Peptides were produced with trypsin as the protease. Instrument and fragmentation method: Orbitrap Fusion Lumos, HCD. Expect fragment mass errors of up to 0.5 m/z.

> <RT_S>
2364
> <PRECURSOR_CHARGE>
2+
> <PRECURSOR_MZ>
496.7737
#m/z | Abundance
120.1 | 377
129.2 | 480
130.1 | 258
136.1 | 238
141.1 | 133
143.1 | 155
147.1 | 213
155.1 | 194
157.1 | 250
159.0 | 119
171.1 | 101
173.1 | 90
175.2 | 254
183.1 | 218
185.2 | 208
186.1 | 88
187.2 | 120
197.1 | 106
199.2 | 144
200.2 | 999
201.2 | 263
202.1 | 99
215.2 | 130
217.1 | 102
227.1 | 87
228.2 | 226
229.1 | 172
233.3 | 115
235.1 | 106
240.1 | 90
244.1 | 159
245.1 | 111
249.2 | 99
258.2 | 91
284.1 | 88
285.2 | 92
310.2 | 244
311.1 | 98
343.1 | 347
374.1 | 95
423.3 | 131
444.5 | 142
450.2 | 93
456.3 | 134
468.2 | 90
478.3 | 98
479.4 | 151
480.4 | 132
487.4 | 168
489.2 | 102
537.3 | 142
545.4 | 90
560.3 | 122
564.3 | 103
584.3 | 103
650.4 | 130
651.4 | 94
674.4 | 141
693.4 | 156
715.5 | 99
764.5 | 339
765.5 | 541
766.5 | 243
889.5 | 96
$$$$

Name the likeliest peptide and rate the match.
NIDINIYK, 99%

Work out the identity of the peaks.
129.2 y1-18, 136.1 Imm-Y, 147.1 y1, 200.2 a2, 228.2 b2, 310.2 y2, 343.1 b3, 423.3 y3, 456.3 b4, 537.3 y4, 650.4 y5, 765.5 y6, 766.5 y6 isotope